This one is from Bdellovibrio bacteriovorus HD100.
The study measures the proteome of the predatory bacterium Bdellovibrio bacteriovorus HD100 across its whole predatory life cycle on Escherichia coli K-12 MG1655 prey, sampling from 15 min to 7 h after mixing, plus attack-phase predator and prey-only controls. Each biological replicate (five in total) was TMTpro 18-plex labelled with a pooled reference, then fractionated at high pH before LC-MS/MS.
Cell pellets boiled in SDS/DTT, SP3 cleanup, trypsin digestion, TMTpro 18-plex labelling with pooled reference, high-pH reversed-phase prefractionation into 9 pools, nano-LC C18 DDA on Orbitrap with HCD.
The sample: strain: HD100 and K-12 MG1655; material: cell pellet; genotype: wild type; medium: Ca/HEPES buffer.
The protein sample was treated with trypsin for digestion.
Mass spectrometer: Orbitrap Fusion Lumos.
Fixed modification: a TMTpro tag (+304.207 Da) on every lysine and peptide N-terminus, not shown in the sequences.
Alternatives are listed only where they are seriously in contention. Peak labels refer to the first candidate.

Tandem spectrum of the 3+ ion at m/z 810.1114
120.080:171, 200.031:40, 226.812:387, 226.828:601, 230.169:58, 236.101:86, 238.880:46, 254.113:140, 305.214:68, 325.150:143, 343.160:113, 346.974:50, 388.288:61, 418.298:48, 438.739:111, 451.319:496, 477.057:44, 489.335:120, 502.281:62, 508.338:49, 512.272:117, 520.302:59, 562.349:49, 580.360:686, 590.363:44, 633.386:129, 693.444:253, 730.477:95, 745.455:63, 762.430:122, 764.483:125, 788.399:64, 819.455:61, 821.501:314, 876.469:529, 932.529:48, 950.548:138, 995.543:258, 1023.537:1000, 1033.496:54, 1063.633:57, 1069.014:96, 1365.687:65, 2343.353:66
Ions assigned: 451.32 y_1, 580.36 y_2, 693.44 y_3, 764.48 y_4, 821.50 y_5, 950.55 y_6, 1063.63 y_7, 520.30 b_3, 633.39 b_4, 762.43 b_5, 819.46 b_6, 876.47 b_7, 1023.54 b_8, 1365.69 b_12, 562.35 y_2-H2O, 932.53 y_6-H2O, 995.54 a_8, 343.16 internal-PSSA, 120.08 imm. F, 305.21 whole tag
Proposed sequence: AGSLEGGFPSSALEGAIEK 99%
Mods: only the fixed ones
Chemical formula: C95[13C]14H176N22[15N]4O35
Theoretical neutral mass: 2427.3143 Da
Intensity explained: 64%
Cleavages seen: 13 of 18
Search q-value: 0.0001
Protein match: Peptidase C1A papain C-terminal domain-containing protein (Bd3247, Q6MIB8)
Order taken from the database: A1-S3, P9-A12